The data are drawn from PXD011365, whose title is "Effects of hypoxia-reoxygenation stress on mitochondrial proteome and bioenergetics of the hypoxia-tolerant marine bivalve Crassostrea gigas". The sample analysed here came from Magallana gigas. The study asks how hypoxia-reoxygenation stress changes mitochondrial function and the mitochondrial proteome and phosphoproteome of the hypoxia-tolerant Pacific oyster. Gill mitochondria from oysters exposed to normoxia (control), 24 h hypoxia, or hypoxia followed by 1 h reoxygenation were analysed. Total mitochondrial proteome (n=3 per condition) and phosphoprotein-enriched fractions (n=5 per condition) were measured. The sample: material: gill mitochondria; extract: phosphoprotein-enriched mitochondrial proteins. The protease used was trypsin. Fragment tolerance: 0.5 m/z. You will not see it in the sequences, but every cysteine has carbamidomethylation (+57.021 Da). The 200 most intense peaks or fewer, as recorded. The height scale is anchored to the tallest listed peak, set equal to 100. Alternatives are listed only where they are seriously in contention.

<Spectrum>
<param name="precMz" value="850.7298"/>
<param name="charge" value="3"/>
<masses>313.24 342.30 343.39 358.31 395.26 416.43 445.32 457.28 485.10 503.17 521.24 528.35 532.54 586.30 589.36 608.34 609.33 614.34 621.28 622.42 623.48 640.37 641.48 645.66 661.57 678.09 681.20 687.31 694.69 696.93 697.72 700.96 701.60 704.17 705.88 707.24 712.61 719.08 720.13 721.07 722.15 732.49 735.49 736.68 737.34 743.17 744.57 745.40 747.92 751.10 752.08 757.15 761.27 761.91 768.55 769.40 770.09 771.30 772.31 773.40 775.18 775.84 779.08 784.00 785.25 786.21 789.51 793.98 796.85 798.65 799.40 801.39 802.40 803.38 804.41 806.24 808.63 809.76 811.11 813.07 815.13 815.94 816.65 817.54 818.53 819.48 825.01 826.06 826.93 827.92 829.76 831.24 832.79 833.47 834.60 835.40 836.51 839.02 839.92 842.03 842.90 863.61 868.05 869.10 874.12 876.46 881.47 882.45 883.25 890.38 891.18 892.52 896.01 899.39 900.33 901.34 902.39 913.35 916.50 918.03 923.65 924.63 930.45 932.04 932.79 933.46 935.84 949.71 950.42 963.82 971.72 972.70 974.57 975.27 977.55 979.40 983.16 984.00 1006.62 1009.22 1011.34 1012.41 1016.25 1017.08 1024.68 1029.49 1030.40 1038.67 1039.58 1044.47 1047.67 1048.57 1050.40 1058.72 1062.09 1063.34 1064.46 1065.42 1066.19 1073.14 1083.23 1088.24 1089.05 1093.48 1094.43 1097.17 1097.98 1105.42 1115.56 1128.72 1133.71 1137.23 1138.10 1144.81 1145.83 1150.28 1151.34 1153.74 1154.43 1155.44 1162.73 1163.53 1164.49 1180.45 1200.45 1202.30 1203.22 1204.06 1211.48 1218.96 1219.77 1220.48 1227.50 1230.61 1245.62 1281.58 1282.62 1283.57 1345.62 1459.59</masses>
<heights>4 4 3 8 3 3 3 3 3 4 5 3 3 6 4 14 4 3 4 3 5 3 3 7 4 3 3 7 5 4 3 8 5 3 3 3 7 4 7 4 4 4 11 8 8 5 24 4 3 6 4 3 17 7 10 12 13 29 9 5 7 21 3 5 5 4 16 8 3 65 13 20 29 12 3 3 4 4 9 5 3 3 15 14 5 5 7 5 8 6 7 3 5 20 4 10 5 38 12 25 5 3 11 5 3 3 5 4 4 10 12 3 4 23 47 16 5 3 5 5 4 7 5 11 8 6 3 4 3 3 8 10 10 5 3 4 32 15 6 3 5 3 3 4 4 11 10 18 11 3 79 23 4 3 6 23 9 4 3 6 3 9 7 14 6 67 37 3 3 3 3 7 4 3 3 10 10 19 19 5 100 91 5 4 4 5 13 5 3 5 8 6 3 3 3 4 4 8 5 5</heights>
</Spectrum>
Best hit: ILMVETENVKDQSYEYSDQMK (confidence 99%)
Modified residues: none
Elemental formula: C109H172N26O40S2
Share of listed intensity explained: 30%
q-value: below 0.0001
Peak labels: 521.24 y4; 608.34 y5; 771.30 y6; 900.33 y7; 1063.34 y8; 1150.28 y9; 761.27 y12^2; 811.11 y13^2; 868.05 y14^2; 983.16 y16^2; 1047.67 y17^2; 1097.17 y18^2; 1162.73 y19^2; 457.28 b4; 586.30 b5; 687.31 b6; 930.45 b8; 1029.49 b9; 700.96 b12^2; 744.57 b13^2; 890.38 b15^2; 735.49 b13-H2O^2; 609.33 y5+i; 772.31 y6+i; 901.34 y7+i; 1064.46 y8+i